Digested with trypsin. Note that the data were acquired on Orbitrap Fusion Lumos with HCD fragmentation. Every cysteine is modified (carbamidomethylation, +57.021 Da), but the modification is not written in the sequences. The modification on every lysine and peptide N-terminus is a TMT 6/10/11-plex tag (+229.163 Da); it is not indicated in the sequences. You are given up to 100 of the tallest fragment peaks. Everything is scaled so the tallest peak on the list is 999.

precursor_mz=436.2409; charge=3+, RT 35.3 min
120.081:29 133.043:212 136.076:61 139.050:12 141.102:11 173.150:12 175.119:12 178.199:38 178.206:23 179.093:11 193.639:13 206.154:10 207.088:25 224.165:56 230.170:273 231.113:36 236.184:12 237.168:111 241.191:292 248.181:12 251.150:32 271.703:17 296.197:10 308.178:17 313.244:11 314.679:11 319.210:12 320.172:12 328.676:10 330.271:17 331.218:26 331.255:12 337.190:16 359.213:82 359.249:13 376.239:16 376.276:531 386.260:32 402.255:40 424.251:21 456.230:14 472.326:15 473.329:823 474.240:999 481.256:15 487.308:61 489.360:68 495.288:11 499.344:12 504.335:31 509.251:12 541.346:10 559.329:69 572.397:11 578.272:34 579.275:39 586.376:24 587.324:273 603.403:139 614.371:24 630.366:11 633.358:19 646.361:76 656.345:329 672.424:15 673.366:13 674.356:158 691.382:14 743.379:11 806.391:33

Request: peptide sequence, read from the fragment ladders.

The neutral mass of the precursor (m/z 436.2409, 3+) is 1305.701 Da.

y series, C-terminal end first, starting from the mass of water plus a proton (19.018):
y1 376.276: +357.258 = K(+229.16)
y2 473.329: +97.053 = P
y3 633.358: +160.029 = C(+57.02)
Last y -> MH+ (whole peptide): 673.35 = a stretch of undetermined residues

b series from the N-terminal end, starting value H+ (1.007):
b1 359.213: +358.206 = E with the terminal +229.16
b2 474.240: +115.027 = D
b3 587.324: +113.084 = L/I
b4 674.356: +87.032 = S
Delta mass, final b ion to full peptide (MH+ minus water): 614.34 = a stretch of undetermined residues

EDLSCPK is the matched peptide, and its calculated mass is 1305.700 Da. The mass differences alone cannot distinguish L from I.

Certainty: 0.99
Annotation: 376.276 = y1, 473.329 = y2, 237.168 = y2^2+, 633.358 = y3, 359.213 = b1, 474.240 = b2, 587.324 = b3, 674.356 = b4, 359.249 = y1-17, 456.230 = b2-18, 656.345 = b4-18, 331.218 = a1, 559.329 = a3, 646.361 = a4, 133.043 = immonium C(cam), 230.170 = tag ion